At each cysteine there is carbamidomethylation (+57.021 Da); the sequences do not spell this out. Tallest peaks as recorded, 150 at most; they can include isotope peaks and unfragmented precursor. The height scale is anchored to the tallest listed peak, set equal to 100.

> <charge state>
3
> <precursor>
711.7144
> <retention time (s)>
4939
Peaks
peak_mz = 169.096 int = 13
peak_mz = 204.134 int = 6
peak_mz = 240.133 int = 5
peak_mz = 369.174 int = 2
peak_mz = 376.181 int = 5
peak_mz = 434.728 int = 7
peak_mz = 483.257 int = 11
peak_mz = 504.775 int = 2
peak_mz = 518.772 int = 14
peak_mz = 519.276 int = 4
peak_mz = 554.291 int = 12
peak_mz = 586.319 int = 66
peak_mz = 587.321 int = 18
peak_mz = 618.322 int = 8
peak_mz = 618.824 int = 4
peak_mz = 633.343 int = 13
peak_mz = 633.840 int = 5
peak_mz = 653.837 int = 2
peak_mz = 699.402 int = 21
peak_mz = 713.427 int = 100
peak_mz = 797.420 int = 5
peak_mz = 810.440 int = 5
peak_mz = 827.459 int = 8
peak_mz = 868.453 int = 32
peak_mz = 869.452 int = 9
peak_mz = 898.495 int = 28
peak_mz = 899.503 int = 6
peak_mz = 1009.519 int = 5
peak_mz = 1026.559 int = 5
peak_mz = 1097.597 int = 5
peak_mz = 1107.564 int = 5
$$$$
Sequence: KGDKAPAEAPAAQAQLPLGDGK
Chance of being right: 99%
Next best: none
PTMs: none; Formula: C92H153N27O31; Calculated monoisotopic mass: 2132.1226 Da; Mass error: -0.6 ppm; Cleavages seen: 11 of 21; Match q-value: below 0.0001; Protein's organism: Pseudomonas putida; Measured neutral mass: 2132.121 Da; Residues the ladder does not order: K1-E8, P17-L18, G19-D20, G21-K22
Fragment assignments:
b2-NH3 169.096
y2 204.134
internal APA 240.133
internal APAE 369.174
y4 376.181
b9++ 434.728
b10++ 483.257
y10-H2O++ 504.775
b11++ 518.772
b11++ 13C 519.276
b12++ 554.291
y6 586.319
y6 13C 587.321
b13++ 618.322
b13++ 13C 618.824
y13++ 633.343
y13++ 13C 633.840
b14++ 653.837
y7 699.402
b8 797.420
y8-NH3 810.440
y8 827.459
b9 868.453
b9 13C 869.452
y9 898.495
y9 13C 899.503
y10-NH3 1009.519
y10 1026.559
y11 1097.597
b12 1107.564

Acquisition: Species: Pseudomonas putida KT2440. Recorded for this sample: strain: PaW85 (KT2440 isogenic); material: whole cells; genotype: wild type; medium: M9 glucose + casamino acids; time: mid-log phase. The proteins were cleaved with trypsin. The measurements were made on LTQ Orbitrap XL.